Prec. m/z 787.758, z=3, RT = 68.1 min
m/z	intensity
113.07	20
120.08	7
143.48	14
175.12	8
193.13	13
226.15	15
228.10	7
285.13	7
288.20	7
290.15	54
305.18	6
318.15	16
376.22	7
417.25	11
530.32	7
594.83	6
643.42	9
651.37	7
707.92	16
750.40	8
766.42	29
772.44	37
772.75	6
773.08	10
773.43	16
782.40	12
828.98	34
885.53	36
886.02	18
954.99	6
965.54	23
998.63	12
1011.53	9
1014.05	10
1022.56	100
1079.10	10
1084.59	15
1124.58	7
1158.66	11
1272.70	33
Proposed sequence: [Carbamidomethyl]-M[Oxidation]INC[Carbamidomethyl]LLELLELRVDTVAGTK
Confidence: probable
Mods: carbamidomethylation on the N-terminus, oxidation on M1 and carbamidomethylation on C4 | Molecular formula: C101H177N27O33S2 | Explained intensity: 52% | Bond coverage: 10 of 19 | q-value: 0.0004 | Taxon: Caenorhabditis elegans | Residues whose order the peaks leave open: C4-L5, E10-V16, G18-K20
Identified fragments:
113.07	20	n/a
120.08	7	n/a
143.48	14	n/a
175.12	8	n/a
193.13	13	n/a
226.15	15	n/a
228.10	7	n/a
285.13	7	n/a
288.20	7	n/a
290.15	54	a2
305.18	6	y3
318.15	16	b2
376.22	7	y4
417.25	11	n/a
530.32	7	n/a
594.83	6	y11²⁺
643.42	9	n/a
651.37	7	y12²⁺
707.92	16	y13²⁺
750.40	8	n/a
766.42	29	prec-CH4SO³⁺
772.44	37	y14²⁺
772.75	6	n/a
773.08	10	n/a
773.43	16	n/a
782.40	12	n/a
828.98	34	y15²⁺
885.53	36	n/a
886.02	18	n/a
954.99	6	n/a
965.54	23	y17²⁺
998.63	12	n/a
1011.53	9	n/a
1014.05	10	y18-NH3²⁺
1022.56	100	y18²⁺
1079.10	10	y19²⁺
1084.59	15	n/a
1124.58	7	n/a
1158.66	11	n/a
1272.70	33	n/a

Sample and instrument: Sample species: Caenorhabditis elegans. Sample details: treatment: BS3 cross-linking; dose: 0.5 mM BS3; extract: in-gel trypsin digest of cross-linked bands. Cleavage enzyme: trypsin. Which instrument? Orbitrap Ascend.